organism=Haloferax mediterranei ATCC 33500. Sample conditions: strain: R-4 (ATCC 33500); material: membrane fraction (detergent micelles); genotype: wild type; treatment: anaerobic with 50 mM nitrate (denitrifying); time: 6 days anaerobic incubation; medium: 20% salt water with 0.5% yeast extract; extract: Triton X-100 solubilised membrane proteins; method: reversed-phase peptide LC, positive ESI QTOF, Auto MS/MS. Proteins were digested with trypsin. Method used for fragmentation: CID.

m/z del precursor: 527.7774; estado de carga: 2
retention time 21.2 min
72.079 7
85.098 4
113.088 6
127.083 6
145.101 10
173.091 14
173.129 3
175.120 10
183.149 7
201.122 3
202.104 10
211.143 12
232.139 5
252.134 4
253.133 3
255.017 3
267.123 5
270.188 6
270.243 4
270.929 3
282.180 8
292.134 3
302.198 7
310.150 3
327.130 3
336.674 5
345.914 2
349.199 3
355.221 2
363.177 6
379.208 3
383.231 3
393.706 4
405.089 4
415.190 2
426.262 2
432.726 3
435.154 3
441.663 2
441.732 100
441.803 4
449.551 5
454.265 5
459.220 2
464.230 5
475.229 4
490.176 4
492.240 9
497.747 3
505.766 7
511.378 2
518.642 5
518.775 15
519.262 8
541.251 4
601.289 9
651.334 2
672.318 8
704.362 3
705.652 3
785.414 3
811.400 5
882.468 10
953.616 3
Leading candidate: ATPIAHTMGR - 99%
Calculated monoisotopic mass: 1053.5389 Da
Mass error: +1.2 ppm
Species: Haloferax mediterranei
Order taken from the database: A1-T2
What each peak is: [(173.091, "b2+"), (175.120, "y1+"), (183.149, "PI-CO internal"), (211.143, "PI internal"), (232.139, "y2+"), (252.134, "b3-H2O+"), (282.180, "PIA internal"), (310.150, "AHT internal"), (363.177, "y3+"), (383.231, "b4+"), (432.726, "y8-H2O++"), (441.732, "y8++"), (454.265, "b5+"), (464.230, "y4+"), (518.775, "prec-H2O++"), (519.262, "prec-NH3++"), (601.289, "y5+"), (672.318, "y6+"), (785.414, "y7+"), (882.468, "y8+")]